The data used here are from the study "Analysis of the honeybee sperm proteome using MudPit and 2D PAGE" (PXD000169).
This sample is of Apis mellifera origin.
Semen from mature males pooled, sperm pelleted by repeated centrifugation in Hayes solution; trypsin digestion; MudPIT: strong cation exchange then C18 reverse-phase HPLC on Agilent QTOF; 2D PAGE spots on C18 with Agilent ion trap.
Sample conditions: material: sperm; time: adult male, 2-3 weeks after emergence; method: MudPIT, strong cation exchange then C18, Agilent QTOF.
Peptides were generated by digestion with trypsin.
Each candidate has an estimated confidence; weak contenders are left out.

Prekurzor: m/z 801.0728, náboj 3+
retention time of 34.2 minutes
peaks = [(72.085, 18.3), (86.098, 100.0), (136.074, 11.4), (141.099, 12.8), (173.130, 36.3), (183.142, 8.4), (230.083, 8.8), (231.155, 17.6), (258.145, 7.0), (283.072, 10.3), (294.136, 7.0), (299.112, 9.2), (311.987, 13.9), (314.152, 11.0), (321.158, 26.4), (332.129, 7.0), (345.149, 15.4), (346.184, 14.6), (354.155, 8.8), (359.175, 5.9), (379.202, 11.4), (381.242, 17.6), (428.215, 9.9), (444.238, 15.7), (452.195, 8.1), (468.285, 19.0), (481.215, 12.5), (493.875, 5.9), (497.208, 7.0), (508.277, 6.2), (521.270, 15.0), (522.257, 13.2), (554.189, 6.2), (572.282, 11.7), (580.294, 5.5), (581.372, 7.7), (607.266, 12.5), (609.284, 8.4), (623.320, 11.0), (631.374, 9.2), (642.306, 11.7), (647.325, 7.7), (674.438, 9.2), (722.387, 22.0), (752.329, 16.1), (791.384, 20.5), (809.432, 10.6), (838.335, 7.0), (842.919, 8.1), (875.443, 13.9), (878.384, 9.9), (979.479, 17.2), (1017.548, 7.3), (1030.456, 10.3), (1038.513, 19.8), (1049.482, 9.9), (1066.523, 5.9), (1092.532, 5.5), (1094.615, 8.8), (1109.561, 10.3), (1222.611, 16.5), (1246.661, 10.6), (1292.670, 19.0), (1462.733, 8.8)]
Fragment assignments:
m/z 379.202: y3
m/z 623.320: y5
m/z 722.387: y6
m/z 809.432: y7
m/z 1038.513: y9
m/z 1109.561: y10
m/z 1222.611: y11
m/z 1066.523: b11
m/z 1292.670: b13
m/z 1092.532: y10-NH3
m/z 1462.733: y14-NH3
m/z 791.384: b8-H2O
m/z 173.130: a2
m/z 258.145: internal LSG
m/z 346.184: internal MLT
m/z 468.285: internal PISGI
m/z 521.270: internal FYPI
m/z 581.372: internal PISGIL
m/z 86.098: L/I immonium
m/z 136.074: Y immonium
Proposed sequence: SLSGGFYPISGILANDSVMLTMK [very likely, 90%]
Modified residues: none | Monoisotopic mass: 2400.2069 Da | Explained intensity: 44% | Protein's organism: Apis mellifera | Order not shown by the fragments: S1-G11, N15-D16, M19-L20, T21-K23